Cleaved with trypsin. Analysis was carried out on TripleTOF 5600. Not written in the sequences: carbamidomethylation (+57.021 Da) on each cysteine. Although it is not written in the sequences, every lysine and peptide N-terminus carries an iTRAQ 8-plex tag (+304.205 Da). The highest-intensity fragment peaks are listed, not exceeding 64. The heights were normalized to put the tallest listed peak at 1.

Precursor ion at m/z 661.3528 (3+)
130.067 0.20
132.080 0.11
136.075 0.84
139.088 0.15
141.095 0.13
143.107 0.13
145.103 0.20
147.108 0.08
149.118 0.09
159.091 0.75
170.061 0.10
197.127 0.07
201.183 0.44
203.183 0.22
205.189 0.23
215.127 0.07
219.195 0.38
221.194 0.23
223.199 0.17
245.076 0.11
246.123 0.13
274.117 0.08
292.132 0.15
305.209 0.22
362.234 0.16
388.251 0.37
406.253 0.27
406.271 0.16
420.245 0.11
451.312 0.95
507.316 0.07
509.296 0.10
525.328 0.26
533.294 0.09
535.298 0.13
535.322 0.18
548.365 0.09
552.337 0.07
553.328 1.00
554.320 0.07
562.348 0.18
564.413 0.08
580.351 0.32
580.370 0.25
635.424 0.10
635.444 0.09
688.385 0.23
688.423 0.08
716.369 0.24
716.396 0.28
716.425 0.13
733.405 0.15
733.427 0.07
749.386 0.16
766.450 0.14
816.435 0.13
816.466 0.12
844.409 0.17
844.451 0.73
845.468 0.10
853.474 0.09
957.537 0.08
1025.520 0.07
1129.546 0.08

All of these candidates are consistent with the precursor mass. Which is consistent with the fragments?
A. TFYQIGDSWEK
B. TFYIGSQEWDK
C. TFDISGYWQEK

Answer: A
A count of matched b and y ions gives 10 for A, 4 for B and 4 for C.

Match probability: 0.99
What each peak is: 136.075 (imm(Y)); 159.091 (imm(W)); 246.123 (int(SW-CO)); 274.117 (int(SW)); 292.132 (int(YQ)); 406.253 (b1+); 451.312 (y1+); 525.328 (a2+); 535.322 (b2-H2O+); 553.328 (b2+); 562.348 (y2-H2O+); 580.370 (y2+); 688.385 (a3+); 716.396 (b3+); 766.450 (y3+); 844.451 (b4+); 853.474 (y4+); 957.537 (b5+); 1025.520 (y6+)